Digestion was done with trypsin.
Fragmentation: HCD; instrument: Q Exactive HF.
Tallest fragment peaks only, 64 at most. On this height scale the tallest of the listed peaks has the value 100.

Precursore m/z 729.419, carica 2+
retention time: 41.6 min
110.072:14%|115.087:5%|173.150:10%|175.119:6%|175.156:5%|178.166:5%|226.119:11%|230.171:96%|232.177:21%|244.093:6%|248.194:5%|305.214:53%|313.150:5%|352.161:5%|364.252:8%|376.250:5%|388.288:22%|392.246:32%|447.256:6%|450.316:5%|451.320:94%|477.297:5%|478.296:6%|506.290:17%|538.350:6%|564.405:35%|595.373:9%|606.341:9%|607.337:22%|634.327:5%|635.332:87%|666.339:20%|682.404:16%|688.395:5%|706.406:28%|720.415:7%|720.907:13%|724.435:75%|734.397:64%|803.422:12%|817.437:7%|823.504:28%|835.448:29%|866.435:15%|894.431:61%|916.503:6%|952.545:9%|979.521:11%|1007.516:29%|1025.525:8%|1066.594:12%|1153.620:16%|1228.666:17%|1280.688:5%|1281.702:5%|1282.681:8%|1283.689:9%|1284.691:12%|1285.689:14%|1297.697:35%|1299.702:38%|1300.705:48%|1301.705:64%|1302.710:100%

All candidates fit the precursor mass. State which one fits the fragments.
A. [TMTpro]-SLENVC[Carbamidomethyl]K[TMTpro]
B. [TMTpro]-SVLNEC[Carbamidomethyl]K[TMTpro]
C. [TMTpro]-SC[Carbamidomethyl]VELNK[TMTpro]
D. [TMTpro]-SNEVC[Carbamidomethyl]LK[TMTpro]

[TMTpro]-SNEVC[Carbamidomethyl]LK[TMTpro], choice D.

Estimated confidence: very strong
What each peak is: y1 +K[TMTpro] (451.320) | y2 +L (564.405) | y3 +C[Carbamidomethyl] (724.435) | y4 +V (823.504) | y5 +E (952.545) | y6 +N (1066.594) | b1 +[TMTpro]-S (392.246) | b2 +N (506.290) | b3 +E (635.332) | b4 +V (734.397) | b5 +C[Carbamidomethyl] (894.431) | b6 +L (1007.516) | a1 (364.252) | a2 (478.296) | a3 (607.337) | a4 (706.406) | a5 (866.435) | a6 (979.521) | precursor-H2O(2+) (720.415) | precursor-NH3(2+) (720.907) | internal NE (244.093) | intact tag (305.214)